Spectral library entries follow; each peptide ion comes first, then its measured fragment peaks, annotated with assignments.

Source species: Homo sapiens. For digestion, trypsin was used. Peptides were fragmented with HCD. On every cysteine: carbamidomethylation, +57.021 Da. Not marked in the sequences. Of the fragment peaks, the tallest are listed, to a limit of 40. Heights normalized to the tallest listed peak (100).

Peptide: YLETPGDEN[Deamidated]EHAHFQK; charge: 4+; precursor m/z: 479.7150
101.0712 16.1 = Imm-Q
102.0549 22.6 = Imm-E
110.0713 18.3 = Imm-H
115.0868 8.9
120.0807 34.3 = Imm-F
129.1023 44.2 = y1-H2O
130.0864 25.0 = y1-NH3
136.0758 100.0 = Imm-Y
147.1127 37.8 = y1
175.1195 18.1
185.1649 69.9
201.1233 37.7
213.1595 25.5
217.0823 8.7
221.1285 67.0
249.1242 14.8
249.1604 45.5 = a2
258.1449 10.0 = y2-NH3
270.1095 14.3 = int. PGD
277.1555 30.7 = b2
384.2030 12.0 = y6++
406.1978 9.0 = b3
448.7191 9.3 = y7++
470.5430 14.7 = y12+++
476.2487 8.4
506.2362 15.3 = y8++
507.2459 13.9 = b4
547.2883 20.6
559.3000 9.4 = y4
561.7512 12.3 = y9-H2O++
577.3194 91.0
630.3358 8.3 = y5
656.7836 12.1 = y11++
676.3912 19.0
710.3456 67.9
726.3387 10.6
727.3426 22.3
728.3396 22.4
729.3479 25.4
746.4059 11.4
Confidence in the match: 98%

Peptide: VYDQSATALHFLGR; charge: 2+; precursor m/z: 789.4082
166.0626 13.9
173.1288 21.1
175.1182 19.6 = y1
180.0623 24.8
185.0923 17.5
185.1644 13.1
187.1077 36.8
197.0907 16.5
218.1492 24.5
228.1626 100.0
228.1945 28.8
232.1399 29.6 = y2
235.1438 84.9 = a2
237.1331 26.8
243.0972 29.2
244.0934 28.7 = int. DQ
244.1658 34.3
249.1260 13.1
263.1388 36.4 = b2
279.0974 16.3 = int. YD
283.1415 20.6
345.2260 15.2 = y3
378.1665 26.9 = b3
388.2202 34.1
492.2920 32.0 = y4
592.3167 28.4 = y11-NH3++
629.3530 51.5 = y5
658.3416 17.8 = y12++
664.3220 14.0
739.8692 12.8 = y13++
742.4387 37.6 = y6
813.4782 42.1 = y7
892.3959 14.7
914.5240 63.8 = y8
985.5580 64.4 = y9
1007.5059 27.6
1072.5883 94.4 = y10
1183.6165 17.6 = y11-NH3
1200.6273 24.9 = y11
1315.6843 58.0 = y12
Confidence in the match: 99%

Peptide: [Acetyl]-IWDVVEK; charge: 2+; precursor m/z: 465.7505
100.1124 5.2
102.0551 2.4 = Imm-E
120.0810 3.3
128.1071 100.0 = a1
129.1020 14.7 = y1-H2O
130.0658 2.8
130.0865 10.3 = y1-NH3
136.0757 5.4
147.1129 23.3 = y1
156.0806 5.3
159.0916 12.3 = Imm-W
169.0765 3.4
183.1130 14.5
201.1029 6.8
215.1030 5.7 = int. DV
219.1129 7.7
220.1160 10.5
229.0969 2.9
229.1199 3.0 = int. VE
240.1345 4.8
246.1809 9.8
258.1452 12.7 = y2-H2O
268.1807 3.9
276.1549 18.3 = y2
296.1764 5.6
302.1136 7.3 = int. WD
303.4910 2.9
314.1868 9.8 = a2
318.2201 2.5
319.1844 3.6
342.1822 3.2 = b2
375.2241 14.6 = y3
401.1816 10.4 = int. WDV
443.2103 2.9 = int. DVVE
457.2075 15.2 = b3
472.2520 2.4
474.2904 10.6 = y4
556.2778 3.7 = b4
589.3189 36.9 = y5
775.3975 32.7 = y6
Confidence in the match: 90%